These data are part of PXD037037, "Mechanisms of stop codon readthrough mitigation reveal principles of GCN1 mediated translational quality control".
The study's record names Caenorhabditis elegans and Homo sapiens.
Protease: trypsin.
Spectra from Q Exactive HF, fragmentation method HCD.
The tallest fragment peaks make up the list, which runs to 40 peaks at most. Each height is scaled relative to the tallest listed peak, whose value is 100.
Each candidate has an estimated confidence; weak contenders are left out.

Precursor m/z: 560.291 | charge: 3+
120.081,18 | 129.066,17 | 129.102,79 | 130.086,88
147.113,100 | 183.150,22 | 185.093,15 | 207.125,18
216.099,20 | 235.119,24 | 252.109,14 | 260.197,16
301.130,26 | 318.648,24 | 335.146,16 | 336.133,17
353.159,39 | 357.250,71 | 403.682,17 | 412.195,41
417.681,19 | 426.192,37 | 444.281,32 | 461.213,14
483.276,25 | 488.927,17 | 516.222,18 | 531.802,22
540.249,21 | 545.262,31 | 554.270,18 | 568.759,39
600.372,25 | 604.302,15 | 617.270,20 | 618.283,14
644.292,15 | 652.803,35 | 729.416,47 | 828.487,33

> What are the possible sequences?
#1 TNHYTPHVEGVSPLK (0.99)

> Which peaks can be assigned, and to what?
129.102 = y1-H2O, 130.086 = y1-NH3, 147.113 = y1, 185.093 = int SP, 207.125 = int PH-CO, 216.099 = b2, 235.119 = int PH, 252.109 = int NH, 260.197 = y2, 301.130 = int HY, 335.146 = b3-H2O, 336.133 = b3-NH3, 353.159 = b3, 357.250 = y3, 417.681 = b7-NH3^2, 426.192 = b7^2, 444.281 = y4, 483.276 = y9^2, 516.222 = b4, 531.802 = y10^2, 540.249 = b9^2, 568.759 = b10^2, 600.372 = y6, 617.270 = b5, 652.803 = b12-H2O^2, 729.416 = y7, 828.487 = y8

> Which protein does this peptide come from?
Putative H/ACA ribonucleoprotein complex subunit 4 (dkc-1, O17919, Caenorhabditis elegans), residues 54 to 68.